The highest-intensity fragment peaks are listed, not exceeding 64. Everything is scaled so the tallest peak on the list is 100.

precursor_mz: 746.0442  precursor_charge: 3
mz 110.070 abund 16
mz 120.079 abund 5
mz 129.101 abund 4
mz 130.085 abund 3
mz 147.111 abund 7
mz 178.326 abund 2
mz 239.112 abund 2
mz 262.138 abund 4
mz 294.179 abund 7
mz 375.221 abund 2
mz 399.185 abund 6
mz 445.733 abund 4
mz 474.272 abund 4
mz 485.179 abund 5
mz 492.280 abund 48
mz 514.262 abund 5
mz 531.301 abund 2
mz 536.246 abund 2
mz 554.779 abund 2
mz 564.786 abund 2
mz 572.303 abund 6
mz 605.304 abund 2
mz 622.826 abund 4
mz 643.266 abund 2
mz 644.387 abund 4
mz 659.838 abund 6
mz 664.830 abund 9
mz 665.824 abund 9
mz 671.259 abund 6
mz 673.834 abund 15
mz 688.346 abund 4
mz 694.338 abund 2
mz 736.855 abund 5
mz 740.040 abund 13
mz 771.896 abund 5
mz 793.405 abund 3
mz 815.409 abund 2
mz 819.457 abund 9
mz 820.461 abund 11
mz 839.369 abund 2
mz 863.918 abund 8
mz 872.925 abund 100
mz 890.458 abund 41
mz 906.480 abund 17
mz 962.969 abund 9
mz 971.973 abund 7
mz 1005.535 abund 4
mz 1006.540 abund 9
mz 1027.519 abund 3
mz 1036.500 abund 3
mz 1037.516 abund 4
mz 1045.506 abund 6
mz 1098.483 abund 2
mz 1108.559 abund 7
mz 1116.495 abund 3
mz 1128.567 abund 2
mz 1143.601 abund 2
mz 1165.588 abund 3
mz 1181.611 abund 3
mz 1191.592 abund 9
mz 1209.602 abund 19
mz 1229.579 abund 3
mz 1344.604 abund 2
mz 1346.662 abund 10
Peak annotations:
mz,ion
147.111,y_1 +K
294.179,y_2 +F
492.280,y_4 +PT
694.338,y_6 +SD
793.405,y_7 +V
890.458,y_8 +P
445.733,y_8^2
1027.519,y_9 +H
514.262,y_9^2
1128.567,y_10 +T
564.786,y_10^2
665.824,y_12^2 +MA
531.301,b_4
644.387,b_5 +L
906.480,b_7 +FD
1037.516,b_8 +M
1108.559,b_9 +A
554.779,b_9^2
1209.602,b_10 +T
605.304,b_10^2
1346.662,b_11 +H
673.834,b_11^2
771.896,b_13^2 +PV
815.409,b_14^2 +S
872.925,b_15^2 +D
971.973,b_17^2 +PT
1045.506,b_18^2 +F
129.101,y_1-H2O
130.085,y_1-NH3
474.272,y_4-H2O
1191.592,b_10-H2O
664.830,b_11-H2O^2
863.918,b_15-H2O^2
962.969,b_17-H2O^2
1036.500,b_18-H2O^2
1181.611,a_10
740.040,prec-H2O^3
239.112,internal TH
399.185,internal PVSD
110.070,imm(H)
120.079,imm(F)
Candidate: RNFLLFDMATHPVSDPTFK
Confidence in the match: confident
Modifications: none | Chemical formula: C103H154N26O28S | Precursor error: -1.7 ppm | Share of listed intensity explained: 81% | Backbone bonds with an ion: 13 of 18 | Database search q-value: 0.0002 | Observed mass: 2235.111 Da
Likely also present: DMTHWPFTVIDK/2 at m/z 745.36, with y_2 262.138, y_3 375.221, b_4 485.179, b_5 671.259, y_7 819.457, y_8 1005.535

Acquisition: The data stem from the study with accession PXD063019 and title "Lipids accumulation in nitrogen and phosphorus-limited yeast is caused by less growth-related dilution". Species listed for the study: Yarrowia lipolytica and Rhodotorula toruloides. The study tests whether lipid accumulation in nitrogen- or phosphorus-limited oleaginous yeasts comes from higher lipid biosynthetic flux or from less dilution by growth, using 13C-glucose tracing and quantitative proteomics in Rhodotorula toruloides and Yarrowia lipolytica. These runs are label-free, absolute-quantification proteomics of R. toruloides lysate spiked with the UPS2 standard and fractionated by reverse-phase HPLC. Experimental condition: strain: IFO0880; material: cells; method: label-free data-dependent acquisition, Orbitrap Fusion Lumos. Proteins were proteolysed with trypsin. Fragmented using HCD.